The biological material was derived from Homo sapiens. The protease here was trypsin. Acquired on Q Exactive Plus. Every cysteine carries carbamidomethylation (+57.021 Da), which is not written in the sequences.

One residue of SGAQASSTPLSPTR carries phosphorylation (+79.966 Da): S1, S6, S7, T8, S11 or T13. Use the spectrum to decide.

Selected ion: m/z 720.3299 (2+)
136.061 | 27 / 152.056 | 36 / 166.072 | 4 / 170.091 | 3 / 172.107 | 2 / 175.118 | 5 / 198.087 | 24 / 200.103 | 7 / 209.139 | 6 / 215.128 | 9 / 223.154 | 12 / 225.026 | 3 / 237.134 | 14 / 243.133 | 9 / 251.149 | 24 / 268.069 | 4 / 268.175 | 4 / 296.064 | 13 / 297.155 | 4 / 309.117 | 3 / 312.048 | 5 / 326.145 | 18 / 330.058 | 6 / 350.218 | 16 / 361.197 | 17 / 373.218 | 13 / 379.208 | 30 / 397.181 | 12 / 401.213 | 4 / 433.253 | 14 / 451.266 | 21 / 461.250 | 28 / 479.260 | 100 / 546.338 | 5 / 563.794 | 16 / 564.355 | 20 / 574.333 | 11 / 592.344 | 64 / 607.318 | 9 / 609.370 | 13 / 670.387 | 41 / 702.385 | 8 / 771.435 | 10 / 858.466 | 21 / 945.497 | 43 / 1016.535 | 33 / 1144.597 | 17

For y9+ at 945.497, y10+ at 1016.535 and y11+ at 1144.597, S1 gives a match and placement on S6 gives none. ion(s): y8+ at 858.466, y9+ at 945.497 and y10+ at 1016.535 | fits: S1 | does not fit: S7. On the basis of y8+ at 858.466, y9+ at 945.497 and y10+ at 1016.535, the site that fits is S1, not T8. The modification resides on S1; written in full, S(+79.97)GAQASSTPLSPTR.

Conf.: confident
Annotation: 945.497 -> y9+ | 670.387 -> y6+ | 1016.535 -> y10+ | 198.087 -> b3-H3PO4+ | 858.466 -> y8+ | 326.145 -> b4-H3PO4+ | 1144.597 -> y11+ | 563.794 -> y11-H2O++ | 373.218 -> y3+ | 296.064 -> b3+ | 397.181 -> b5-H3PO4+ | 771.435 -> y7+ | 175.118 -> y1+ | 268.069 -> a3+ | 225.026 -> b2+